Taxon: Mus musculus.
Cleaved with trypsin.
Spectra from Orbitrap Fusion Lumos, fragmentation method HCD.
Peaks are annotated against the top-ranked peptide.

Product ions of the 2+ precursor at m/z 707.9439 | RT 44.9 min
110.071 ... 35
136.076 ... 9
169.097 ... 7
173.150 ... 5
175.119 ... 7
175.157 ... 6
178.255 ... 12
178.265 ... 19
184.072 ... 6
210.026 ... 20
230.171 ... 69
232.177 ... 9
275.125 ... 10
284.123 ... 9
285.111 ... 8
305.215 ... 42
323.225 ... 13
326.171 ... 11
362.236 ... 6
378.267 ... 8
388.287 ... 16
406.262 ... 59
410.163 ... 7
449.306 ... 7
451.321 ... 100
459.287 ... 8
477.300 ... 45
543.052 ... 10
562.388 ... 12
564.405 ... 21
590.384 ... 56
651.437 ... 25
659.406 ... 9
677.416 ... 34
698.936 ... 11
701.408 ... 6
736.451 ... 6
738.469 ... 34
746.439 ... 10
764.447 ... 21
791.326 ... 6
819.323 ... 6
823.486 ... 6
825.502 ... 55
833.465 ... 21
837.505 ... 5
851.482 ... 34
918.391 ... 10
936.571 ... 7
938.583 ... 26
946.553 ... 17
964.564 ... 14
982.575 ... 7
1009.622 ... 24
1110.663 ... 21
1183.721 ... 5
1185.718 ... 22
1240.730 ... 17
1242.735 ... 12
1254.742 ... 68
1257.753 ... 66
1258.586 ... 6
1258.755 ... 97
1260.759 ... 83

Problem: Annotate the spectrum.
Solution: 451.321 = y1 +K[+304.2071], 564.405 = y2 +L, 651.437 = y3 +S, 738.469 = y4 +S, 825.502 = y5 +S, 938.583 = y6 +L, 1009.622 = y7 +A, 406.262 = b1 +[+304.2071]-T, 477.300 = b2 +A, 590.384 = b3 +L, 677.416 = b4 +S, 764.447 = b5 +S, 851.482 = b6 +S, 964.564 = b7 +L, 459.287 = b2-H2O, 659.406 = b4-H2O, 746.439 = b5-H2O, 833.465 = b6-H2O, 946.553 = b7-H2O, 378.267 = a1, 449.306 = a2, 562.388 = a3, 736.451 = a5, 823.486 = a6, 936.571 = a7, 698.936 = prec-H2O(2+), 305.215 = intact tag

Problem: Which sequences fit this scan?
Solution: [+304.2071]-TALSSSLK[+304.2071]
Estimated confidence: 99%

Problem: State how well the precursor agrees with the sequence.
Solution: +3.1 ppm, based on a calculated m/z of 707.9417.

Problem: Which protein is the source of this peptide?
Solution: Lipoyl amidotransferase LIPT1, mitochondrial (Lipt1, Q8VCM4), residues 187 to 194.

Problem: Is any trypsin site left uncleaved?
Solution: None.